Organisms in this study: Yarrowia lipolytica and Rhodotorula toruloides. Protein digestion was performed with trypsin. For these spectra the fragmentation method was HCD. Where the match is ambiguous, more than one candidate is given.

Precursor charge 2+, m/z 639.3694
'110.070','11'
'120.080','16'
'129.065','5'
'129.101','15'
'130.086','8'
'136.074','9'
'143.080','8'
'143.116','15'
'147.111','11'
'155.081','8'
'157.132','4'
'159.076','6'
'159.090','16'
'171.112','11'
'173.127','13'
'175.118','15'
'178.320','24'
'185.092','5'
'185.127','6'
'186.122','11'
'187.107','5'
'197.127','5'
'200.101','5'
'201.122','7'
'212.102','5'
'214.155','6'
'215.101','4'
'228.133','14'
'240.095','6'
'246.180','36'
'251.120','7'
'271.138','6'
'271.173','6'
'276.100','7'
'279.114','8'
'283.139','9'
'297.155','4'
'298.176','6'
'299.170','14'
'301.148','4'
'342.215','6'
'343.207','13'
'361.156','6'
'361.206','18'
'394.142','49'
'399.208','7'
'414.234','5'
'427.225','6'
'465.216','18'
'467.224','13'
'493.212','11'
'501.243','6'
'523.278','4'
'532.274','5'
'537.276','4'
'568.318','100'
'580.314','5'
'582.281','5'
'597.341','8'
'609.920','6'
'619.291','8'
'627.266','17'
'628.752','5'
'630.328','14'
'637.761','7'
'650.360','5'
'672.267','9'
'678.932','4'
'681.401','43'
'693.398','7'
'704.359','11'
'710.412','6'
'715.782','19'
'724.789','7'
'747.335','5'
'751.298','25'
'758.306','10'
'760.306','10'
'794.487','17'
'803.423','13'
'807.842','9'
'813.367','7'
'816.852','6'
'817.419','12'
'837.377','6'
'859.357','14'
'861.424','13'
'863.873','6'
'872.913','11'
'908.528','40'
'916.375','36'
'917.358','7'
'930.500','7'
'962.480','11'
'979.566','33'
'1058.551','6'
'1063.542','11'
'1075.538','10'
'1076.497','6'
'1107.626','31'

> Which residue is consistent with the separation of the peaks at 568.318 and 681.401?
Taking the difference yields 113.083, in agreement with leucine or isoleucine (L/I), residue mass 113.084.

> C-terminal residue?
It is arginine (R).

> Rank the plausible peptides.
* AVGAANLLPQPAR	99%

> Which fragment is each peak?
568.318 (y5), 681.401 (y6), 908.528 (y8), 979.566 (y9), 1107.626 (y11), 794.487 (y7), 143.116 (a2), 175.118 (y1), 299.170 (b4), 228.133 (b3), 467.224 (b6-NH3), 343.207 (y3), 171.112 (b2), 597.341 (b7), 693.398 (b8-NH3), 710.412 (b8), 271.173 (a4), 580.314 (b7-NH3), 200.101 (internal GAA), 297.155 (internal QPA)

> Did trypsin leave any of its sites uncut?
There are none.